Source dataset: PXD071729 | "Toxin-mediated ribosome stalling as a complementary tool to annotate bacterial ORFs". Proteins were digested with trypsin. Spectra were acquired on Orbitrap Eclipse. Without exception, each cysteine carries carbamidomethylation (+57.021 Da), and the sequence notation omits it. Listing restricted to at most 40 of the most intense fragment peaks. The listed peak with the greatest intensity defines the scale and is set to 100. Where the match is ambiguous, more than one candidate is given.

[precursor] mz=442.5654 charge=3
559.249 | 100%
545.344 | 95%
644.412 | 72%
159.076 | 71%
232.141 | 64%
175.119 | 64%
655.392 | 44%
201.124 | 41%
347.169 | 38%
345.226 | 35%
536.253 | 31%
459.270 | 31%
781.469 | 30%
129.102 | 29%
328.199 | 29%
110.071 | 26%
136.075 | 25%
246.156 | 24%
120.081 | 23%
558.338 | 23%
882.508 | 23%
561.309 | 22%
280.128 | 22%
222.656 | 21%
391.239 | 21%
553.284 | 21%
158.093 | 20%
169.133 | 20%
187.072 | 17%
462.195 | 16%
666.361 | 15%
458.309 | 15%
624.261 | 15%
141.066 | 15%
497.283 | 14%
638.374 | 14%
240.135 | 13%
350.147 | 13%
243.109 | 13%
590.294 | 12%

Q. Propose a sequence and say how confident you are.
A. DAEQTHVSLGIR
Conf.: near certain, 99%

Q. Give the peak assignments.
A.
110.071	H immonium
158.093	y1-NH3
159.076	a2
175.119	y1
187.072	b2
201.124	SL internal
328.199	y3-NH3
345.226	y3
391.239	y7^2
458.309	y4
497.283	y9-NH3^2
545.344	y5
561.309	y10-H2O^2
644.412	y6
781.469	y7
882.508	y8
Probable second peptide in the scan: KFYNLTPDDGR, charge 3, m/z 442.56; its peaks: y2 232.141, y3 347.169, y4 462.195, y5 559.249, b5 666.361